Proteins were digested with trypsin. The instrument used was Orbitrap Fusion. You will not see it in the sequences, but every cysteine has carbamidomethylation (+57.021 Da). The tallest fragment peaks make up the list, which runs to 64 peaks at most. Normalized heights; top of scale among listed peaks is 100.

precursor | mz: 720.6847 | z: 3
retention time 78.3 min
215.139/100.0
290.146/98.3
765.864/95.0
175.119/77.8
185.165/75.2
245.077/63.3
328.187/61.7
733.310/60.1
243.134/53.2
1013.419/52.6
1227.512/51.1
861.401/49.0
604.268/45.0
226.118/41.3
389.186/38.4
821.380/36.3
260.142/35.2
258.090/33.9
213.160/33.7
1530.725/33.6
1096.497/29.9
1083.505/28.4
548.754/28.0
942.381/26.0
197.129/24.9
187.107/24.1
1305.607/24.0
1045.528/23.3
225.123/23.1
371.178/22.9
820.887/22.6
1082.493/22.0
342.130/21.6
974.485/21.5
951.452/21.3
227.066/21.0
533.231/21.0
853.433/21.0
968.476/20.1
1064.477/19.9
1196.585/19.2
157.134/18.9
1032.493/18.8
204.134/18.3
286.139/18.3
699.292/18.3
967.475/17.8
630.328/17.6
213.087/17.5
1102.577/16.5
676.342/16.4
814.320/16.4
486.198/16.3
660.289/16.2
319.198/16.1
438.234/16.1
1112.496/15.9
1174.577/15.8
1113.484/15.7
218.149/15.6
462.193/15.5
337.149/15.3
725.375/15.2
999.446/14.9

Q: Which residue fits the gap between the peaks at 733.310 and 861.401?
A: The interval measures 128.091 and matches lysine (K), residue mass 128.095.

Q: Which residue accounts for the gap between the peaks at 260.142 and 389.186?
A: The residue matching the gap of 129.044 is glutamate (E), residue mass 129.043.

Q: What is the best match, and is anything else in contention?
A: MKELQPQMEALKEAAGDDR, 99%

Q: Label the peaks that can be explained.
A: y1 at 175.119; y2 at 290.146; y4 at 462.193; y5 at 533.231; y6 at 604.268; y7 at 733.310; y8 at 861.401; y9 at 974.485; y10 at 1045.528; y11 at 1174.577; y12 at 1305.607; y14 at 1530.725; y14++ at 765.864; b2 at 260.142; b3 at 389.186; b5 at 630.328; y15-H2O++ at 820.887; y15-NH3++ at 821.380; b3-H2O at 371.178; b8-H2O at 968.476; int PQME at 486.198

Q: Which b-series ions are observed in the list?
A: b2, b3 and b5.